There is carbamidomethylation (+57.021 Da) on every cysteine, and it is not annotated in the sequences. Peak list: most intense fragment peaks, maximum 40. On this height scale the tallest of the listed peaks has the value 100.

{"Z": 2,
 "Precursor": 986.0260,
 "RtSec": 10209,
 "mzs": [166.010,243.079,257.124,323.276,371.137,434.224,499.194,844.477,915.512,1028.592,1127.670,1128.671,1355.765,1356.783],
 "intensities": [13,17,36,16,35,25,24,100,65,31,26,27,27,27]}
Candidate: EMQQVEVVIAPSLLTEGK
Confidence in the match: 90%
Theoretical neutral mass: 1970.0394 Da
Precursor error: -1.0 ppm
Intensity explained: 88%
Order not fixed by the main ion series: E1-V5, E6-V7, P11-L14, T15-K18
Marked peaks:
243.079 → b2-H2O
257.124 → internal QQ
371.137 → b3-H2O
434.224 → y4
499.194 → b4-H2O
844.477 → y8
915.512 → y9
1028.592 → y10
1127.670 → y11
1128.671 → y11 iso1
1355.765 → y13

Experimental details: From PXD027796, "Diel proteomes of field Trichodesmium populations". Conditions of this sample: organism: Trichodesmium; material: colonies of mixed morphology; setting: open ocean surface, subtropical Atlantic; extract: SDS protein extract, tryptic digest. Peptides were generated by digestion with trypsin. MS used: Q Exactive HF.